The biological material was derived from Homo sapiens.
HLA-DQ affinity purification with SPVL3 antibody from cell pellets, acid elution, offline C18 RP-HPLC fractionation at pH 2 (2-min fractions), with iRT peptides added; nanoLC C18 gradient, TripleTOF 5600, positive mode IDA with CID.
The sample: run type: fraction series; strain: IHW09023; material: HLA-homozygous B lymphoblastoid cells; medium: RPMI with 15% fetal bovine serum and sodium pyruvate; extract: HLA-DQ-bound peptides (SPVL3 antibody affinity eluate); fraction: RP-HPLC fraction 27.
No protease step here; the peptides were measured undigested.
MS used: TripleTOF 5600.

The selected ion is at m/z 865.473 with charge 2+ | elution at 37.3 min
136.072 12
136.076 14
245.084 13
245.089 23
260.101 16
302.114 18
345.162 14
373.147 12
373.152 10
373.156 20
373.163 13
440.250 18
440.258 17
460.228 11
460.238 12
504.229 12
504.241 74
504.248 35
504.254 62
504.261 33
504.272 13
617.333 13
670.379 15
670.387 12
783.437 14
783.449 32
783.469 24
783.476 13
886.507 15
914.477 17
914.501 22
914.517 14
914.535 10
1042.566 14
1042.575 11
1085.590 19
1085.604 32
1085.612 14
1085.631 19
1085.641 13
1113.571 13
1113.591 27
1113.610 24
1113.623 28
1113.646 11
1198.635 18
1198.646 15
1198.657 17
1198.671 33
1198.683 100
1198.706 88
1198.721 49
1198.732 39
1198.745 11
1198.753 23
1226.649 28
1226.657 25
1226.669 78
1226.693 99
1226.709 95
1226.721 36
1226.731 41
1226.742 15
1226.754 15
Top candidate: RMATPLLMQALPM(ox)GAL (prob. 90%)
Mods: oxidation on M13; Formula: C75H132N20O20S3; Organism: Homo sapiens; Precursor neutral mass: 1728.931 Da
Fragment matches: y5 = 504.248, y6 = 617.333, b4 = 460.238, b6 = 670.379, b7 = 783.449, b8 = 914.501, b9 = 1042.566, b10 = 1113.591, b11 = 1226.669, y5-64 = 440.250, a8 = 886.507, a10 = 1085.590, a11 = 1198.683